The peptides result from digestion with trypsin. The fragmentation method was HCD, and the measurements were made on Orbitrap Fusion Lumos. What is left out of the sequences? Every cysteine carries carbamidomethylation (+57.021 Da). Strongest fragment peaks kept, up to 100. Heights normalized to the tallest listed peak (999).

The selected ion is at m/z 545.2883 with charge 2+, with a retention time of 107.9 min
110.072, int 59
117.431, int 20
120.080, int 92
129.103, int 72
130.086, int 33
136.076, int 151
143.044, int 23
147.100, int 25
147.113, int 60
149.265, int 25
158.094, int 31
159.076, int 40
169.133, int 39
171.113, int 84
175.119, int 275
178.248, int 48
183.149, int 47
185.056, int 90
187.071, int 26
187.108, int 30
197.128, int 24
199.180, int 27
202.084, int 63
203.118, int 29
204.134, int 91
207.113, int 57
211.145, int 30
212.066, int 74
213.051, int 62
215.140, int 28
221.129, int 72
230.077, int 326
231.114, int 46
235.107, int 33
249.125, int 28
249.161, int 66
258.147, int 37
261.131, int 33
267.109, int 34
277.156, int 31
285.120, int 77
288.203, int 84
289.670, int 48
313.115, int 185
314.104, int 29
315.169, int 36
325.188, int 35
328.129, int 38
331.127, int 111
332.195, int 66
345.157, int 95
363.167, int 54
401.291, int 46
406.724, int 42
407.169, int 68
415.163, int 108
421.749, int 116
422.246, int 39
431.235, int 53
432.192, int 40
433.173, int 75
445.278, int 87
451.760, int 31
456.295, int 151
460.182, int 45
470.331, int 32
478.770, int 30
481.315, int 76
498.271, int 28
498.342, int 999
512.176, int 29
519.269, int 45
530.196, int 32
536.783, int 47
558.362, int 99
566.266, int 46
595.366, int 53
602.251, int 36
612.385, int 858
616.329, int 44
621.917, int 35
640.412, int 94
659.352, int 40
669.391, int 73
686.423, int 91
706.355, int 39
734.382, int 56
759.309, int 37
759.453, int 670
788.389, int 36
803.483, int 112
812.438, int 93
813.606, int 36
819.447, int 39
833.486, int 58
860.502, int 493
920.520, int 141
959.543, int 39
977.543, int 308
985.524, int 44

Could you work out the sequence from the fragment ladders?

Given a precursor m/z of 545.2883 and a charge of 2+, the neutral mass equals 1088.562 Da.

y series, C-terminal residue first, counted from water plus a proton (19.018):
y1 175.119: +156.101 = R
y2 288.203: +113.084 = L/I
y3 401.291: +113.088 = L/I
y4 498.342: +97.051 = P
y5 612.385: +114.043 = N
y6 759.453: +147.068 = F
y7 860.502: +101.049 = T
Beyond the last y ion, up to the whole peptide (MH+): 229.07 = a gap that could be D + N

b series (read from the N-terminus; start 1.007, a proton):
b2 230.077: +229.070 = a gap that could be D + N
b3 331.127: +101.050 = T

Together the steps give [229.070]TFNPLLR, with each open stretch written as its mass. I and L are not distinguished.

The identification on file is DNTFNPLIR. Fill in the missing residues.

229.070 Da is DN, whose residues add up to 229.070.
Its calculated mass is 1088.561 Da, and the precursor gives 1088.562.

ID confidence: 99%
Interpreted peaks: 120.08 immonium F | 158.09 y1-NH3 | 175.12 y1 | 183.15 int PL-CO | 202.08 a2 | 211.15 int PL | 212.07 b2-H2O | 213.05 b2-NH3 | 221.13 int TF-CO | 230.08 b2 | 231.11 int TF-H2O | 249.13 int TF | 288.20 y2 | 313.12 b3-H2O | 314.10 b3-NH3 | 325.19 int NPL | 331.13 b3 | 345.16 int NTF-H2O | 363.17 int NTF | 401.29 y3 | 421.75 y7-H2O²⁺ | 422.25 y7-NH3²⁺ | 460.18 b4-H2O | 478.77 y8-H2O²⁺ | 481.32 y4-NH3 | 498.34 y4 | 536.78 precursor-NH3²⁺ | 595.37 y5-NH3 | 612.39 y5 | 759.45 y6 | 860.50 y7
Another precursor seems to contribute: IGSFQLLQGK/2 at m/z 545.82, with 147.11 y1 | 171.11 b2 | 204.13 y2 | 258.15 b3 | 332.20 y3 | 445.28 y4 | 558.36 y5 | 686.42 y6 | 833.49 y7 | 920.52 y8 | 977.54 y9